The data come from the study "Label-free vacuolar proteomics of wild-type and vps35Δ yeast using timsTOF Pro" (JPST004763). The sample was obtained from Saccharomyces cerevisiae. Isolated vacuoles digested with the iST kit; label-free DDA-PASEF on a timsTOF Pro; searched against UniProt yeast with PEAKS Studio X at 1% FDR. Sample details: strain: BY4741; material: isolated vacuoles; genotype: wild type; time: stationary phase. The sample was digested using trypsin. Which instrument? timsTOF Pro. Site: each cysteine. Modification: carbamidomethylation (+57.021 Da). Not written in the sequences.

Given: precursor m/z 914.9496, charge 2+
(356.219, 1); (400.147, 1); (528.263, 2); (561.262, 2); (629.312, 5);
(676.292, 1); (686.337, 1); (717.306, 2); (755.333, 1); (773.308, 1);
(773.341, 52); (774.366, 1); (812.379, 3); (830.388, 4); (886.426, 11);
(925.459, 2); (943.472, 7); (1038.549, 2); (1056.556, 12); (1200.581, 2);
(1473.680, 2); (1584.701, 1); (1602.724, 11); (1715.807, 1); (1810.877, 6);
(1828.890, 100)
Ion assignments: y4 (561.262) | y5 (676.292) | y6 (773.341) | y7 (886.426) | y11 (1200.581) | y14 (1473.680) | y15 (1602.724) | y16 (1715.807) | b3 (356.219) | b5 (528.263) | b6 (629.312) | b7 (686.337) | b9 (830.388) | b10 (943.472) | b11 (1056.556) | y6-H2O (755.333) | y15-H2O (1584.701) | b9-H2O (812.379) | b10-H2O (925.459) | b11-H2O (1038.549) | precursor (1828.890)
Peptide call: LIEGDTGSGIIPDEQER (0.99)
Modified residues: none; Formula: C76H125N21O31; Precursor error: -0.2 ppm; Intensity explained: 95%; Bonds covered: 11 of 16; Source protein: Protein FMP42 (FMP42, Q04991); Residues: 231-247; Organism: Saccharomyces cerevisiae; Observed mass: 1827.885 Da